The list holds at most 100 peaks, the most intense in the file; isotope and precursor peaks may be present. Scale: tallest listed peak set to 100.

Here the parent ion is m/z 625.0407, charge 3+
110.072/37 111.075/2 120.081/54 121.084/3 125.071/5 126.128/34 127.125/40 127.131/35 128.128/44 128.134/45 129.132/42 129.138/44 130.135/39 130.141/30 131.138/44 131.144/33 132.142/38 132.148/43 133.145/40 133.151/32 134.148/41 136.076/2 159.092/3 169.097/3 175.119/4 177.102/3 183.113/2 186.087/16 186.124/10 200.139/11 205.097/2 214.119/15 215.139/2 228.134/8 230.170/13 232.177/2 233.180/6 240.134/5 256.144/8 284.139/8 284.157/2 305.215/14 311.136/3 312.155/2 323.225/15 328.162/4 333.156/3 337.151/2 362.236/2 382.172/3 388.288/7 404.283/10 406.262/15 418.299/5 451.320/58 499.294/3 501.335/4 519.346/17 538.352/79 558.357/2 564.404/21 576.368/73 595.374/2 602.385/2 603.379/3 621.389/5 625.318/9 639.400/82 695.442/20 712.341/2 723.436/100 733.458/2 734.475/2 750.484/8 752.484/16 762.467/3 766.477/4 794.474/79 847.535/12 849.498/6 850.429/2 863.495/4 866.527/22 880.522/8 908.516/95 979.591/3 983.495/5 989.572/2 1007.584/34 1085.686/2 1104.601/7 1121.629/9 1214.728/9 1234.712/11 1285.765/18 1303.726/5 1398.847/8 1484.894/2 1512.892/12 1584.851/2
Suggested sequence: (tmtpro)-TLGFANVNLTSK(tmtpro), almost certain
Theoretical neutral mass: 1872.0966 Da
Share of listed intensity explained: 84%
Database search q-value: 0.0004
Precursor neutral mass: 1872.100 Da
Order taken from the database: none
Fragment matches: 451.320 y1; 538.352 y2; 639.400 y3; 752.484 y4; 866.527 y5; 406.262 b1; 519.346 b2; 576.368 b3; 723.436 b4; 794.474 b5; 908.516 b6; 1007.584 b7; 1121.629 b8; 1234.712 b9; 621.389 y3-H2O; 734.475 y4-H2O; 849.498 y5-NH3; 501.335 b2-H2O; 558.357 b3-H2O; 989.572 b7-H2O; 1104.601 b8-NH3; 695.442 a4; 766.477 a5; 880.522 a6; 979.591 a7; 177.102 int(GF-CO); 186.087 int(AN); 186.124 int(NV-CO); 200.139 int(NL-CO); 205.097 int(GF); 214.119 int(NV); 215.139 int(LT); 228.134 int(NL); 328.162 int(NVN); 333.156 int(FAN); 120.081 immonium F; 305.215 cleaved tag; 126.128 reporter ion; 127.125 reporter ion; 127.131 reporter ion; 128.128 reporter ion; 128.134 reporter ion; 129.132 reporter ion; 129.138 reporter ion; 130.135 reporter ion; 130.141 reporter ion; 131.138 reporter ion; 131.144 reporter ion; 132.142 reporter ion; 132.148 reporter ion; 133.145 reporter ion; 133.151 reporter ion; 134.148 reporter ion; 121.084 immonium F isotope

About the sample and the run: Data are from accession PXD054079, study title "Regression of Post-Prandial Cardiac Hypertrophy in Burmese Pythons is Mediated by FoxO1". Species: Python bivittatus. Peptides were produced with trypsin as the protease. Acquisition instrument: Q Exactive HF-X. Where isotope peaks gave a fragment's charge, it was converted to its singly charged m/z.